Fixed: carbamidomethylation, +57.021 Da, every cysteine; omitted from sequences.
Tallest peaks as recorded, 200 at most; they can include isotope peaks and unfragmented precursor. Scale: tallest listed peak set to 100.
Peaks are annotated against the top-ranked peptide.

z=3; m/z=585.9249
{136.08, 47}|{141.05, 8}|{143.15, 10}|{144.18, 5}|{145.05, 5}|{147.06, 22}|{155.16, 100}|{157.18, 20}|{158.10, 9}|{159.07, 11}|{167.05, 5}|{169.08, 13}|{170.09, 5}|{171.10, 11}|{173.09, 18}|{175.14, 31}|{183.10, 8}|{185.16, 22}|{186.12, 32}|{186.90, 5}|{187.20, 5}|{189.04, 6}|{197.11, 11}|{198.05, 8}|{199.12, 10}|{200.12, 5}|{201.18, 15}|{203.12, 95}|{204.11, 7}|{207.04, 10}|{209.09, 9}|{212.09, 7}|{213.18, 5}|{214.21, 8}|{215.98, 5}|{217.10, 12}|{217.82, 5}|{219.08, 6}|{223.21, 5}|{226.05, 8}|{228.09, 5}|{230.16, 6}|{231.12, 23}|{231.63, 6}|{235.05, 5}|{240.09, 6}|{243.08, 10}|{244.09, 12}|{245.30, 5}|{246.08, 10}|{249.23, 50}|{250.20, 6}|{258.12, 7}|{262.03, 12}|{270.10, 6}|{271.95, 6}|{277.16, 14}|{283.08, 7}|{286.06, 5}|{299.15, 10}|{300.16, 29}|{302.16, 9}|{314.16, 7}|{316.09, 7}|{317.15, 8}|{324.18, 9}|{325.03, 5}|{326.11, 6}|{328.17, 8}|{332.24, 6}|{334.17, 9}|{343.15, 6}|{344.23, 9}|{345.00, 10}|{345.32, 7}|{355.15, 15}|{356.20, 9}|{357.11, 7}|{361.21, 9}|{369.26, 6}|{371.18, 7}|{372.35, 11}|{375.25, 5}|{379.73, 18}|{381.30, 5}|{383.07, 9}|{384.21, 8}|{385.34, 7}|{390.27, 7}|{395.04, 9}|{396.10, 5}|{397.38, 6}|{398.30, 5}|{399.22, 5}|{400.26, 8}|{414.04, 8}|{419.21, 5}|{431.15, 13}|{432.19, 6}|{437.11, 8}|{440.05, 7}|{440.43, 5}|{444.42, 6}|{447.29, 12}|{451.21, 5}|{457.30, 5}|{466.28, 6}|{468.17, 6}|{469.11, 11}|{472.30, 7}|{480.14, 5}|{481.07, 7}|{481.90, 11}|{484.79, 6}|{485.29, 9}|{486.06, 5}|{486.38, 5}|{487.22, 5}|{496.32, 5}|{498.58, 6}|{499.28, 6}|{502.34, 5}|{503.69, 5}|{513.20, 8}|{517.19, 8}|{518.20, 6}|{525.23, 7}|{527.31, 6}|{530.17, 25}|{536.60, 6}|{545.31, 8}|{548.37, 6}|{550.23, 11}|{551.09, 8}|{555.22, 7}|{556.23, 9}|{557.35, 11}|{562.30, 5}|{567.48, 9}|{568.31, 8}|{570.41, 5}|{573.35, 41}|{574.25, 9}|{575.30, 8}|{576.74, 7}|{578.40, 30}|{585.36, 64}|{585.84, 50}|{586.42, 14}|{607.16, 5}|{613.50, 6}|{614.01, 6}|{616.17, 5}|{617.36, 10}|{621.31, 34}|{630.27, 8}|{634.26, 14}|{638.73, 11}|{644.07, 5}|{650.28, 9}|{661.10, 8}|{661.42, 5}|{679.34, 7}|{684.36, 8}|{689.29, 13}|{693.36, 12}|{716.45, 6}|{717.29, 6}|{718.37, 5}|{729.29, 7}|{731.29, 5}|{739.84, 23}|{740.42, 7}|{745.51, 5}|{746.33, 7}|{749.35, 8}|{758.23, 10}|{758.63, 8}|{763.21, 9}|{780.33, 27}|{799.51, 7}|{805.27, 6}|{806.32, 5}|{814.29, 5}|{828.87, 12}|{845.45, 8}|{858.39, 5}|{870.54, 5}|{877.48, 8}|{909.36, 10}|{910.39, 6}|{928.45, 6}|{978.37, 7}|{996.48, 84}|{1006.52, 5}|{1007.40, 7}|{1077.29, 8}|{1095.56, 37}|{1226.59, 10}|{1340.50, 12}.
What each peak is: y(1) +K = 147.06; y(2) +D = 262.03; y(3) +K = 390.27; y(4) +G = 447.29; y(5) +M = 578.40; y(6) +D = 693.36; y(7) +S = 780.33; y(8) +E = 909.36; y(9) +S = 996.48; y(10) +V = 1095.56; y(11) +M = 1226.59; y(12) +N = 1340.50; y(15)++ +MGQ = 828.87; b(2) +VM = 231.12; b(5) +GQN = 530.17; b(6) +M = 661.42; y(2)-H2O = 244.09; b(5)-NH3 = 513.20; a(2) = 203.12; y(14)++ or y(7)-NH3 = 763.21; y(8) isotope = 910.39
Likeliest peptide: VMGQNMVSESDMGKDK [confident, 99%]
Molecular formula: C69H118N20O27S3
Theoretical neutral mass: 1754.7637 Da
Error: -6.2 ppm
Intensity explained: 21%
Organism: Prymnesium parvum
Neutral mass: 1754.753 Da

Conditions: The origin of the sample is Prymnesium parvum. Sample conditions: strain: 12B1; material: lyophilized cell pellet; extract: tryptic peptides (urea/SDS lysate). Digestion protease: trypsin. Instrument: Orbitrap Fusion, HCD. Fragment tolerance: 0.5 m/z.